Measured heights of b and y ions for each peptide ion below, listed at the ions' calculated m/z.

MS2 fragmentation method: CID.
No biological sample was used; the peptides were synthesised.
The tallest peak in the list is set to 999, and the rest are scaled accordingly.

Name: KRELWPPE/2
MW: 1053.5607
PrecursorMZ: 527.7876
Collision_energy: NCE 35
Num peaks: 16
148.060 1 y1
245.113 245 y2
264.169 1 b4++
285.203 13 b2
342.166 860 y3
357.208 9 b5++
405.735 183 b6++
414.246 20 b3
454.261 188 b7++
463.740 46 y7++
641.329 2 y5
713.409 999 b5
770.372 3 y6
810.462 121 b6
907.515 73 b7
926.473 17 y7

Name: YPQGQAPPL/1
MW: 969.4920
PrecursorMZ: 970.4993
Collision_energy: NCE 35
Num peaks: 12
326.207 135 y3
389.182 23 b3
397.245 26 y4
446.203 9 b4
525.303 7 y5
574.262 109 b5
582.325 15 y6
645.299 999 b6
710.383 28 y7
742.352 36 b7
807.436 30 y8
839.405 46 b8

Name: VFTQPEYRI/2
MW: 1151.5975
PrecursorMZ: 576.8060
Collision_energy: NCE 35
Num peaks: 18
247.144 201 b2
288.203 26 y2
339.184 10 y5++
348.192 100 b3
403.214 16 y6++
451.266 48 y3
453.738 162 y7++
476.250 233 b4
511.259 186 b8++
527.272 83 y8++
580.309 2 y4
677.362 999 y5
702.346 22 b6
805.420 99 y6
865.409 21 b7
906.468 320 y7
1021.510 10 b8
1053.536 7 y8

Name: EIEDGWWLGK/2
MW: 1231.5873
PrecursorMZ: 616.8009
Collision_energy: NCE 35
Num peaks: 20
204.134 236 y2
243.134 43 b2
317.218 264 y3
345.192 2 y5++
372.177 13 b3
431.216 2 y7++
487.203 67 b4
495.738 110 y8++
503.298 999 y4
544.225 16 b5
552.280 14 y9++
689.377 139 y5
730.304 41 b6
746.398 221 y6
861.425 294 y7
916.384 38 b7
990.468 252 y8
1029.468 73 b8
1086.489 26 b9
1103.552 3 y9

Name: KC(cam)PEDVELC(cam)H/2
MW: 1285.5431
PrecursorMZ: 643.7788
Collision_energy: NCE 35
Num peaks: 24
289.133 156 b2
316.107 67 y2
329.155 1 y5++
365.165 1 b6++
386.186 7 b3
386.668 7 y6++
429.191 98 y3
451.190 6 y7++
486.229 13 b8++
499.716 39 y8++
515.228 28 b4
558.234 107 y4
566.244 8 b9++
579.731 600 y9++
630.255 123 b5
657.302 161 y5
729.324 42 b6
772.329 89 y6
858.366 83 b7
901.372 103 y7
971.450 112 b8
998.425 999 y8
1131.481 229 b9
1158.455 192 y9

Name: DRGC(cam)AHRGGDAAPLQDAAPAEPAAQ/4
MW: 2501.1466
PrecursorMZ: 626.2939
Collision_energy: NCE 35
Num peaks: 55
218.114 38 y2
233.099 1 b6+++
245.097 2 b4++
272.135 3 b2
285.133 3 b7+++
289.151 4 y3
304.140 4 b8+++
323.147 5 b9+++
329.157 4 b3
349.145 2 b6++
361.490 2 b10+++
385.169 5 b11+++
386.203 118 y4
427.196 3 b7++
441.199 18 b13+++
484.217 8 b9++
489.187 4 b4
515.246 24 y5
521.580 74 b15+++
541.731 23 b10++
559.922 157 b16+++
560.225 157 b5
586.283 28 y6
612.768 109 b12++
639.631 32 b19+++
648.317 3 y20+++
663.310 54 b20+++
683.336 999 y7
697.283 22 b6
717.836 69 b14++
725.340 16 y22+++
738.675 64 b22+++
744.347 16 y23+++
754.373 141 y8
762.354 188 b23+++
781.866 69 b15++
786.033 988 b24+++
825.410 33 y9
839.379 59 b16++
874.898 149 b17++
910.406 745 b8
910.416 745 b18++
940.437 30 y10
967.427 1 b9
994.461 11 b20++
1007.490 2 y21++
1058.983 97 b21++
1068.496 2 y11
1082.454 1 b10
1087.506 1 y22++
1107.509 2 b22++
1116.016 1 y23++
1153.492 1 b11
1278.632 1 y13
1349.670 1 y14

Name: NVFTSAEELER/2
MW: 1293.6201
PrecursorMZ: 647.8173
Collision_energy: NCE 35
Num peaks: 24
175.119 1 y1
214.119 140 b2
304.162 67 y2
338.169 1 y5++
361.187 175 b3
417.204 64 y7++
417.246 64 y3
462.235 102 b4
467.727 2 y8++
541.262 190 y9++
546.288 95 y4
549.267 22 b5
590.796 16 y10++
620.304 77 b6
675.331 186 y5
746.368 180 y6
749.346 41 b7
833.400 311 y7
878.389 30 b8
934.448 459 y8
991.473 63 b9
1081.516 999 y9
1120.516 47 b10
1180.584 1 y10

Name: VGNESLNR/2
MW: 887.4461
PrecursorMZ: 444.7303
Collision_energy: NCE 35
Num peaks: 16
157.097 102 b2
175.119 105 y1
245.143 20 y4++
271.140 137 b3
289.162 253 y2
366.685 435 y6++
395.196 90 y7++
400.183 378 b4
402.246 318 y3
487.215 53 b5
489.278 999 y4
600.299 72 b6
618.321 325 y5
714.342 143 b7
732.363 384 y6
789.385 402 y7